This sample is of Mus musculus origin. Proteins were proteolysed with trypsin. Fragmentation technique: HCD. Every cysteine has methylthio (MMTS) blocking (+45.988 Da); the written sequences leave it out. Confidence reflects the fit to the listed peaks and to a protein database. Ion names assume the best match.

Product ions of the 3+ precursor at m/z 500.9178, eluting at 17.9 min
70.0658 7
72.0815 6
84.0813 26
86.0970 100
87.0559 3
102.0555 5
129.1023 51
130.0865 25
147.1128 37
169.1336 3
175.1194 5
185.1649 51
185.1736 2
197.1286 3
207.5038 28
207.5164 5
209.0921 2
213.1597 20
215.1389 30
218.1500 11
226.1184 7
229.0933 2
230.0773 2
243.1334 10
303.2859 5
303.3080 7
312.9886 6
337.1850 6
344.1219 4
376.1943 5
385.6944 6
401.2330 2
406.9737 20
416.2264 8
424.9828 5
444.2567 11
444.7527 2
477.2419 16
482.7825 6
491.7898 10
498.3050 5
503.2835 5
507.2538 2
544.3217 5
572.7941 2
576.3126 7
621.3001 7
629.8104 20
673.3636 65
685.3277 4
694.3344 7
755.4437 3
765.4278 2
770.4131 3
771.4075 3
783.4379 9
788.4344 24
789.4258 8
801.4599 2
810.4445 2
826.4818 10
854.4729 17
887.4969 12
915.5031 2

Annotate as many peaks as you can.
175.12 → y1
376.19 → y3
477.24 → y4
576.31 → y5
673.36 → y6
337.19 → y6++
801.46 → y7
401.23 → y7++
915.50 → y8
572.79 → y10++
629.81 → y11++
694.33 → y12++
243.13 → b2
507.25 → y9-NH3++
621.30 → y11-NH3++
685.33 → y12-H2O++
215.14 → a2
344.12 → internal-NND
70.07 → immonium P
72.08 → immonium V
84.08 → immonium K-NH3
86.10 → immonium L/I
87.06 → immonium N
102.06 → immonium E

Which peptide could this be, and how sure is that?
LENNDNKPVTNSR
Chance of being right: 0.99

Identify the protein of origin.
YTH domain-containing family protein 1 (Ythdf1, P59326), residues 494 to 506; it is shared, with other genes numbering 1.

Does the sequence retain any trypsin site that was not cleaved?
Zero.

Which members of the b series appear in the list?
b2.

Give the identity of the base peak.
At m/z 86.0970: immonium L/I, corresponding to the immonium ion of leucine or isoleucine.